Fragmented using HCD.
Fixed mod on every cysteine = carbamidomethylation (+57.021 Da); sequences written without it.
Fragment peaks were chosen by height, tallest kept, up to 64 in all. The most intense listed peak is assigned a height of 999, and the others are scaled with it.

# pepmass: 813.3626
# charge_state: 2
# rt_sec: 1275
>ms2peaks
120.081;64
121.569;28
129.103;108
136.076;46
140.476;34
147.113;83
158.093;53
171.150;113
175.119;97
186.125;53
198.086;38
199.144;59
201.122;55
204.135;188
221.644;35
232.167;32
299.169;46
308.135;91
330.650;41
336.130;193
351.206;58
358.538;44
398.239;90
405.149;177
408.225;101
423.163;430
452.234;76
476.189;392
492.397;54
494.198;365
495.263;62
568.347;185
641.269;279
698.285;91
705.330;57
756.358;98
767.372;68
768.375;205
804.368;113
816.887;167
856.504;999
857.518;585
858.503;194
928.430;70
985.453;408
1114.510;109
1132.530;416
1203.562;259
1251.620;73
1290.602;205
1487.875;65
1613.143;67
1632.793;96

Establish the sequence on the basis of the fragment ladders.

In neutral form, the 2+ precursor at m/z 813.3626 has a mass of 1624.711 Da.

Take water plus a proton (19.018) as the start and read the y series from the C-terminus:
y1 147.113: +128.095 = K
y2 204.135: +57.022 = G
y3 351.206: +147.071 = F
y4 408.225: +57.019 = G
y5 495.263: +87.038 = S
y ion 756.358: +261.095 = a gap consistent with C(+57.02) + T, or F + N, or M(+15.99) + N
y ion 928.430: +172.072 = a gap consistent with A + T
y ion 985.453: +57.023 = G
y ion 1132.530: +147.077 = F
y ion 1203.562: +71.032 = A
y ion 1290.602: +87.040 = S
MH+ minus the last y ion: 335.12 = unidentified residues

b ions read from the N-terminal end; the starting point is a proton (1.007):
b ion 336.130: +335.123 = unidentified residues
b ion 423.163: +87.033 = S
b ion 494.198: +71.035 = A
b ion 641.269: +147.071 = F
b ion 698.285: +57.016 = G

Combined: (335.123 Da)SAFG(172.072 Da)(261.095 Da)SGFGK. These steps give only the mass of each gap.

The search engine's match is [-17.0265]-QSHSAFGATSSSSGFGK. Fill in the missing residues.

The gap of 335.123 is [-17.0265]-QSH, calculated 335.123.
The gap of 172.072 is AT, calculated 172.085.
The gap of 261.095 is SSS, calculated 261.096.
Total: 1624.712 Da calculated, 1624.711 Da from the precursor.

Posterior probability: 99%
Ions assigned:
ion	m/z
imm. F	120.081
y1-H2O	129.103
y1	147.113
y2-H2O	186.125
y2	204.135
a3	308.135
b3	336.130
y3	351.206
b4-H2O	405.149
y4	408.225
b4	423.163
b5-H2O	476.189
b5	494.198
y5	495.263
b6	641.269
b7	698.285
y15-H2O(2+)	705.330
y8	756.358
prec-H2O(2+)	804.368
y10	928.430
y11	985.453
y12-H2O	1114.510
y12	1132.530
y13	1203.562
y14	1290.602